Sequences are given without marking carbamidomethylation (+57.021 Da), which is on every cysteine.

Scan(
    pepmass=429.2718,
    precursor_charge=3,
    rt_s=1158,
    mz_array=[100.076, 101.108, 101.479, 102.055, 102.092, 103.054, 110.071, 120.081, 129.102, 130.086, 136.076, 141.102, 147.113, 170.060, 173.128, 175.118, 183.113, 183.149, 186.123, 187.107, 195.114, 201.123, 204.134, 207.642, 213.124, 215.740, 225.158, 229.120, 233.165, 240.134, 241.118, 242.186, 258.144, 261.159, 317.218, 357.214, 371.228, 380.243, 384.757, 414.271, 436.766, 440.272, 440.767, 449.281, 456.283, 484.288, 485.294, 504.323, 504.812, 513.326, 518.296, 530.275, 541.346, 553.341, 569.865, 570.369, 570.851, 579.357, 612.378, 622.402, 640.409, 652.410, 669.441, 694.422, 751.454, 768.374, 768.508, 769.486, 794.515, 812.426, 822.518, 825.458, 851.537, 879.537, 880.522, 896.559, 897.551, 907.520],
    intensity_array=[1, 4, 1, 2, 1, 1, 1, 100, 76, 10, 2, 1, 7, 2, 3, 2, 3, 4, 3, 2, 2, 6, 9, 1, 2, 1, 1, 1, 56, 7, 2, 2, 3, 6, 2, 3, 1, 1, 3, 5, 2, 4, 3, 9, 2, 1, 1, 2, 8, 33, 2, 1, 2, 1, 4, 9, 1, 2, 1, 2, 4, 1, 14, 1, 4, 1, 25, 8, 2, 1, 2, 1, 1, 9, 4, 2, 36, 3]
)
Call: FIKEVVRPIGK [99%]
PTMs: none; Theoretical neutral mass: 1284.7918 Da; Error: +1.4 ppm; Explained intensity: 86%; Organism: Pseudoramibacter alactolyticus; Observed mass: 1284.794 Da
Peak annotations: immonium K 101.108, immonium E 102.055, immonium F 120.081, y1-H2O 129.102, y1-NH3 130.086, y1 147.113, b3-H2O++ 186.123, y2-NH3 187.107, int. EV-CO 201.123, y2 204.134, y4++ 207.642, int. EV 229.120, a2 233.165, int. KE-H2O 240.134, int. IK 242.186, int. KE 258.144, b2 261.159, y3 317.218, int. KEV 357.214, int. IKE 371.228, y7++ 384.757, y4 414.271, y8-H2O++ 440.272, y8-NH3++ 440.767, y8++ 449.281, int. KEVV 456.283, int. EVVR 484.288, b8++ 485.294, y9-H2O++ 504.323, y9-NH3++ 504.812, y9++ 513.326, b4 518.296, y5-NH3 553.341, y10++ 569.865, y5 570.369, y6-NH3 652.410, y6 669.441, y7 768.508, y8-H2O 879.537, y8-NH3 880.522, y8 897.551

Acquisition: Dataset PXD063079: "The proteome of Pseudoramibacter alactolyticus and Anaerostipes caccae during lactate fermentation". Species in the dataset: Anaerostipes caccae and Pseudoramibacter alactolyticus. Recorded for this sample: material: cells; time: mid-exponential phase. Proteolysis was carried out with trypsin. Fragmentation: HCD; instrument: Q Exactive.